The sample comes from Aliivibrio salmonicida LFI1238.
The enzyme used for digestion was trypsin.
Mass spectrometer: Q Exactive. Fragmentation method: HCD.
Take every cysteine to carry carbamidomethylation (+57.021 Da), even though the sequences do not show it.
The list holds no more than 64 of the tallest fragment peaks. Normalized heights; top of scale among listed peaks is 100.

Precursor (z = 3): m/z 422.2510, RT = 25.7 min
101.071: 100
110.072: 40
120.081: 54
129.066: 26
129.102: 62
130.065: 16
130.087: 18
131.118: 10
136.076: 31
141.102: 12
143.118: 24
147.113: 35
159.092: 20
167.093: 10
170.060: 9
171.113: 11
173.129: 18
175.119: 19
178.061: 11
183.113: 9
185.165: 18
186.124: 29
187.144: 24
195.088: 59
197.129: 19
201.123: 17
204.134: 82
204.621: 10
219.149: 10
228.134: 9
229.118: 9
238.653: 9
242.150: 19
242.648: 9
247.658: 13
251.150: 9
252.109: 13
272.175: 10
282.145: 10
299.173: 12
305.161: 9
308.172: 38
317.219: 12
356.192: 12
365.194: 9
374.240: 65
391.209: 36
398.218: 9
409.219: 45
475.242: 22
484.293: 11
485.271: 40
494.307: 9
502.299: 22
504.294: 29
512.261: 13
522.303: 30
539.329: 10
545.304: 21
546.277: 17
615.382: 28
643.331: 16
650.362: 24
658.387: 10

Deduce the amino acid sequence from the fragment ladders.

The precursor at m/z 422.2510, charge 3+, has a neutral mass of 1263.731 Da.

y series | from C-terminus | start H2O + H+ (19.018):
y1 147.113: +128.095 = K
y2 204.134: +57.021 = G
y3 317.219: +113.085 = L/I
y4 374.240: +57.021 = G
y5 502.299: +128.059 = Q
y6 615.382: +113.083 = L/I
Remaining mass between the last y ion and MH+: 649.36 = a gap, left open

b ladder from the N-terminus, baseline proton = 1.007:
b2 195.088: +194.081 = tentatively G + H, order unknown
b3 308.172: +113.084 = L/I
b4 409.219: +101.047 = T
b5 522.303: +113.084 = L/I
b6 650.362: +128.059 = Q

Together the steps give (194.081 Da)LTLQLQGLGK, with each open stretch written as its mass. Read L as L or I.

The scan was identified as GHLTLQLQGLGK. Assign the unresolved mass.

194.081 = GH (calculated 194.080)
Its calculated mass is 1263.730 Da, and the precursor gives 1263.731.

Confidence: 99%
Peak identities: immonium Q 101.071, immonium H 110.072, y1-H2O 129.102, y1-NH3 130.087, internal GL-CO 143.118, y1 147.113, a2 167.093, internal GL 171.113, y2-H2O 186.124, b2 195.088, y2 204.134, internal GLG 228.134, internal LQ 242.150, internal HL 251.150, internal LQG 299.173, b3 308.172, y3 317.219, internal QGLG 356.192, y4 374.240, b4-H2O 391.209, b4 409.219, y5-NH3 485.271, a5 494.307, y5 502.299, b5-H2O 504.294, b5 522.303, y6 615.382, b6 650.362